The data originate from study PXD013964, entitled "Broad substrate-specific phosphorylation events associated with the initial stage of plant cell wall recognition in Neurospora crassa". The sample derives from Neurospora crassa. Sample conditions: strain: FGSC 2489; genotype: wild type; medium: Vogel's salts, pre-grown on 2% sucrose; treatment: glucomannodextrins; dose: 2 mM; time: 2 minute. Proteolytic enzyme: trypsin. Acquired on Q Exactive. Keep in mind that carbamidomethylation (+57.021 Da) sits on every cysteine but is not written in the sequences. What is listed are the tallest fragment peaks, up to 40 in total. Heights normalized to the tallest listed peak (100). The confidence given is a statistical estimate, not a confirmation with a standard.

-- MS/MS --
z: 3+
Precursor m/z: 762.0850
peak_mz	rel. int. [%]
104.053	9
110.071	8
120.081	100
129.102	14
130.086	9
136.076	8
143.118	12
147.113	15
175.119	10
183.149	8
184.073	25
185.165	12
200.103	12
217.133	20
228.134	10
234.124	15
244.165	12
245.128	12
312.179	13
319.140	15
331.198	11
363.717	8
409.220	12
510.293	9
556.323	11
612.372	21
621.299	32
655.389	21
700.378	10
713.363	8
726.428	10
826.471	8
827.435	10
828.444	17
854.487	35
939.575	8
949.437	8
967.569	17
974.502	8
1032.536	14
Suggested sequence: RLNTAVAQLLETFSMVSYLK [90%]
PTMs: none
Formula: C103H170N26O30S
Calculated mass: 2283.2297 Da
Error: +1.5 ppm
Intensity explained: 51%
Bonds covered: 9 of 19
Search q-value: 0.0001
Organism: Neurospora crassa
Measured neutral mass: 2283.233 Da
Residues whose order the peaks leave open: R1-A5, L10-T12, S14-V16, S17-L19
What each peak is:
120.08 imm. F
854.49 b8
655.39 b6
967.57 b9
147.11 y1
129.10 y1-H2O
200.10 int AQ
556.32 b5
228.13 int LN
726.43 b7
827.44 y7
510.29 y4
104.05 imm. M
130.09 y1-NH3
363.72 b7^2+
136.08 imm. Y
974.50 y8
939.58 a9